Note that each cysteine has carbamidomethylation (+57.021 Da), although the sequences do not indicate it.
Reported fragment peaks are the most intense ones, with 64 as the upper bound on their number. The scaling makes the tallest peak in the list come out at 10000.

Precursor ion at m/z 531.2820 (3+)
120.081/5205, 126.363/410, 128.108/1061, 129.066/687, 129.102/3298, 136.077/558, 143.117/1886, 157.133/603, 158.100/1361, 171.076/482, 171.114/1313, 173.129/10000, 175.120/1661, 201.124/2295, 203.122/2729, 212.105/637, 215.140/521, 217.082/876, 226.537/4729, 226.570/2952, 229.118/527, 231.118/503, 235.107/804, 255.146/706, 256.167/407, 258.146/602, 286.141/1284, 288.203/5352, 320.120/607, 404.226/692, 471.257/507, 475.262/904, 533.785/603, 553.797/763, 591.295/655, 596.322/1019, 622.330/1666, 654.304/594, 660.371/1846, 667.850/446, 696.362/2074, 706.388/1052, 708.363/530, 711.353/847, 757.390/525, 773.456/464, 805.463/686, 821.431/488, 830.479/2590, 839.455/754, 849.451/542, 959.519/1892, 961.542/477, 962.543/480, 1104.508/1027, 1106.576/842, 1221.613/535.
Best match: TVGLDFEGLKEDLR (prob. 99%)
Chemical formula: C70H114N18O24
Error: -0.7 ppm
Share of listed intensity explained: 53%
Bond coverage: 10 of 13
From protein: Aspartate aminotransferase (FOMPIDRAFT_1021952, S8ELT9)
Precursor neutral mass: 1590.824 Da
Residues the ladder does not order: T1-V2, K10-D12
Assignments:
173.129,a2
288.203,y2
120.081,imm(F)
830.479,y7
201.124,b2
696.362,y12++
959.519,y8
143.117,GL-CO internal
660.371,y5
175.120,y1
171.114,GL internal
286.141,GLD internal
1106.576,y9
553.797,y9++
258.146,b3
1221.613,y10
229.118,LD internal
471.257,y8-H2O++
773.456,y6
667.850,y11++

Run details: Organism(s): Fomitopsis pinicola. Peptides were generated by digestion with trypsin. Mass spectrometer used: Orbitrap Exploris 480.